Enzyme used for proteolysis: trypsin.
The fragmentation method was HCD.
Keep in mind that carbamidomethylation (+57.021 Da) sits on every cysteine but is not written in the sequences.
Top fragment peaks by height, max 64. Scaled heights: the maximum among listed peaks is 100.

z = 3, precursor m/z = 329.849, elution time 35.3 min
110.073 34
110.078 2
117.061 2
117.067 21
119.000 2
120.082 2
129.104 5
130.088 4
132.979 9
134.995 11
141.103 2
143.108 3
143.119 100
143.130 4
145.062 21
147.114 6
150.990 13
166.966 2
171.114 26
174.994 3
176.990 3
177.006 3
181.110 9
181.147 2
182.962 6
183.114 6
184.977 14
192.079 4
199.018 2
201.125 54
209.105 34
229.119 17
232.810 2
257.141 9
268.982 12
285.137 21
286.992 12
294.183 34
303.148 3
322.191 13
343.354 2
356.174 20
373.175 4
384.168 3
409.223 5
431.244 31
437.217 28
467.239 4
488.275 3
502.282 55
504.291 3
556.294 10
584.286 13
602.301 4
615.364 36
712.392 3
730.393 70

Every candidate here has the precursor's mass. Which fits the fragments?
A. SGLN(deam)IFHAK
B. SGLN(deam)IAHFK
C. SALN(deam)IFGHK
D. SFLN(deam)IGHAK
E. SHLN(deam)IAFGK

B, peptide SGLN(deam)IAHFK.

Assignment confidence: 99%
Matched peaks: [(730.393, "y6"), (502.282, "y4"), (615.364, "y5"), (110.073, "imm H"), (294.183, "y2"), (431.244, "y3"), (437.217, "int. N(deam)IAH"), (117.067, "a2"), (145.062, "b2"), (356.174, "int. AHF"), (322.191, "int. IAH"), (147.114, "y1"), (129.104, "y1-18"), (130.088, "y1-17"), (373.175, "b4"), (120.082, "imm F")]